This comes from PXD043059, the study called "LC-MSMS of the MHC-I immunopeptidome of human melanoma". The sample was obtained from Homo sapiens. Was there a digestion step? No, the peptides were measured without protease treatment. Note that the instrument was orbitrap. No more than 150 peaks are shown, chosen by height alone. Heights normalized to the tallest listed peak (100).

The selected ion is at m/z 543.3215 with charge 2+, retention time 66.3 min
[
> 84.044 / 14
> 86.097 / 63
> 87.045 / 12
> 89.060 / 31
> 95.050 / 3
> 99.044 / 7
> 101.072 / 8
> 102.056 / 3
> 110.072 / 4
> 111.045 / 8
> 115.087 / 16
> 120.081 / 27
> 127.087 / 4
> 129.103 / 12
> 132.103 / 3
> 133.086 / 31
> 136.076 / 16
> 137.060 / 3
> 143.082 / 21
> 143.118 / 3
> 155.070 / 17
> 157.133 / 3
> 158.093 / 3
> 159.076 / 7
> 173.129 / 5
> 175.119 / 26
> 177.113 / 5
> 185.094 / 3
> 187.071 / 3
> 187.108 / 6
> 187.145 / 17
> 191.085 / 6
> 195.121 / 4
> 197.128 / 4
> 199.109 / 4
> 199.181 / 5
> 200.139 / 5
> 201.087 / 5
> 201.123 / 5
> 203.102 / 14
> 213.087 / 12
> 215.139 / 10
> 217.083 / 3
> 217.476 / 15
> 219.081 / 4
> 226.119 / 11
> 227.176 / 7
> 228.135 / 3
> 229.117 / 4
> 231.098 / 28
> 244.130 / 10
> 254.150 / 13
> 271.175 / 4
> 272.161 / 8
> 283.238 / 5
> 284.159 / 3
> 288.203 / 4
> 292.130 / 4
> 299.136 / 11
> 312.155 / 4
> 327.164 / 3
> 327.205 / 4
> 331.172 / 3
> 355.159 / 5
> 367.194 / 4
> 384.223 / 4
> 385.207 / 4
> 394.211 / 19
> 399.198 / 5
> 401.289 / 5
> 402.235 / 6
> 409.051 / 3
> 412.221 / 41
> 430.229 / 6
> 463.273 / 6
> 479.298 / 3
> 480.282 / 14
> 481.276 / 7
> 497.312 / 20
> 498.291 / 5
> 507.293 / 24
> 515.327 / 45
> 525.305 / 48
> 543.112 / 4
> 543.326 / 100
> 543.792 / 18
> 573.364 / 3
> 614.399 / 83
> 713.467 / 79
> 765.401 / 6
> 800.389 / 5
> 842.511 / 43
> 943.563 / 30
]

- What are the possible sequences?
  AATEVVNILR
How sure: 99%
Runners-up: -

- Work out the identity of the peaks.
  84.04: imm E-18, 86.10: imm L/I, 102.06: imm E, 115.09: a2, 143.08: b2, 158.09: y1-17, 175.12: y1, 226.12: b3-18, 244.13: b3, 271.18: y2-17, 288.20: y2, 327.21: VNI internal, 355.16: b4-18, 401.29: y3, 463.27: y8-18^2, 515.33: y4, 614.40: y5, 713.47: y6, 842.51: y7, 943.56: y8

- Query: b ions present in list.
  b2 and b3.